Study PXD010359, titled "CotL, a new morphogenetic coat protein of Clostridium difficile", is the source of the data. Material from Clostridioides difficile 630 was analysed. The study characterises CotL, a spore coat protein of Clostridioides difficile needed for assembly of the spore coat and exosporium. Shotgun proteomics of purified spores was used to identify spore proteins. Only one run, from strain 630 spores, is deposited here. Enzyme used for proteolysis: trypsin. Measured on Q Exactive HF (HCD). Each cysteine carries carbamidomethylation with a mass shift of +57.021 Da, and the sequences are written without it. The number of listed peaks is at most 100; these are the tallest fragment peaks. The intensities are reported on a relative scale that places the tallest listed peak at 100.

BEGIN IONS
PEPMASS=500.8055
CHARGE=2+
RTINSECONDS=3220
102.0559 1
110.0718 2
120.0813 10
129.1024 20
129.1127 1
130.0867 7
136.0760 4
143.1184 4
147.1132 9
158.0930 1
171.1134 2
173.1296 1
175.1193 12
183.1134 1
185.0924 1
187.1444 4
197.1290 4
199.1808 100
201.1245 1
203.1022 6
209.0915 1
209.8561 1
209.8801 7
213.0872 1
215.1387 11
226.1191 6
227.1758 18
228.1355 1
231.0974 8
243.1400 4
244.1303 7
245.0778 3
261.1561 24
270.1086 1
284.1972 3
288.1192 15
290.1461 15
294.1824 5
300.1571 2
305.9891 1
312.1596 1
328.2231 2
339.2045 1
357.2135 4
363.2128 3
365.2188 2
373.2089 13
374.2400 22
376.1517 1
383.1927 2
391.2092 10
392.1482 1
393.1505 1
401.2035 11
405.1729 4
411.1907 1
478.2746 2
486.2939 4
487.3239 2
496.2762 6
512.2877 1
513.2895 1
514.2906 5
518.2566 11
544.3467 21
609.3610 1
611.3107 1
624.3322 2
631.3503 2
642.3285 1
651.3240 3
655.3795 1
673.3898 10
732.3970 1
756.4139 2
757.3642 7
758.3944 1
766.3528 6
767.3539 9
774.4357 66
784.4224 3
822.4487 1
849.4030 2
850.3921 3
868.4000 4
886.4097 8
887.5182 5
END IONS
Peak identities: 147.1132 y(1) +K, 261.1561 y(2) +N, 374.2400 y(3) +L, 487.3239 y(4) +I, 544.3467 y(5) +G, 673.3898 y(6) +E, 774.4357 y(7) +T, 887.5182 y(8) +I, 227.1758 b(2) +LI, 328.2231 b(3) +T, 514.2906 b(5) +EG, 129.1024 y(1)-H2O, 130.0867 y(1)-NH3, 244.1303 y(2)-NH3, 357.2135 y(3)-NH3, 655.3795 y(6)-H2O, 496.2762 b(5)-H2O, 609.3610 b(6)-H2O, 199.1808 a(2), 486.2939 a(5), 143.1184 internal GI-CO, 171.1134 internal GI, 187.1444 internal IT-CO, 197.1290 internal IT-H2O, 203.1022 internal TE-CO, 213.0872 internal TE-H2O, 215.1387 internal IT, 228.1355 internal LN, 231.0974 internal TE, 270.1086 internal TEG-H2O, 284.1972 internal GIL, 288.1192 internal TEG, 300.1571 internal EGI, 401.2035 internal ITEG, 102.0559 Imm-E
Interpretation: LITEGILNK, 0.99
Modifications: none | Chemical formula: C45H81N11O14 | Theoretical neutral mass: 999.5964 Da | Mass error: +0.0 ppm | Explained intensity: 68% | Bond coverage: 8 of 8 | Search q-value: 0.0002 | Neutral mass: 999.596 Da | Order taken from the database: none